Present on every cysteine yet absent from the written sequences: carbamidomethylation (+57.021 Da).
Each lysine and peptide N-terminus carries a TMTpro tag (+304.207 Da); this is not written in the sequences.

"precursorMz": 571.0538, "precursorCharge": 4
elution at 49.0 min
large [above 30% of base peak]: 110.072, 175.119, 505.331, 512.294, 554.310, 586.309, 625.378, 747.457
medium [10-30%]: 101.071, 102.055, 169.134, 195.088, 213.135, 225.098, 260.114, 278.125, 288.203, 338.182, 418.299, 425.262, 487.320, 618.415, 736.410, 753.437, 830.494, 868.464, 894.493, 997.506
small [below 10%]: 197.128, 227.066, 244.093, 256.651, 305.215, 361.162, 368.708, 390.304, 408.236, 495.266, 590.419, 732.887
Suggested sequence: ISIEM(+15.99)HGT(-18.01)LEDQLSHLR, 85%
Mods: oxidation on M5 and dehydration on T8; Formula: C92[13C]7H162N26[15N]2O31S; Calculated monoisotopic mass: 2280.1857 Da; Error: +0.2 ppm; Share of listed intensity explained: 91%; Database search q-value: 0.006; Source protein: Alpha-actinin-1 (ACTN1, P12814); Species: Homo sapiens
Peak labels:
101.07	imm(Q)
102.06	imm(E)
110.07	imm(H)
169.13	int T(-18.01)L-CO
175.12	y1+
195.09	int HG
197.13	int T(-18.01)L
213.14	y3++
225.10	int SH
244.09	int DQ
256.65	y4++
260.11	int HGT(-18.01)-H2O
278.13	int HGT(-18.01)
288.20	y2+
305.22	intact tag
338.18	int LSH
368.71	y6-NH3++
390.30	a1+
408.24	y3-NH3+
418.30	b1+
425.26	y3+
487.32	b2-H2O+
495.27	y4-NH3+
505.33	b2+
512.29	y4+
586.31	b8++
590.42	a3+
618.42	b3+
625.38	y5+
736.41	y6-NH3+
747.46	b4+
753.44	y6+
830.49	b5-CH4SO+
868.46	y7+
894.49	b5+
997.51	y8+

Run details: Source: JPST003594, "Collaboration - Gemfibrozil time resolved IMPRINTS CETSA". Sample organism: Homo sapiens. Sample details: strain: PC3; fraction: 8. The protease used was trypsin. The fragmentation method was HCD, and the measurements were made on Q Exactive.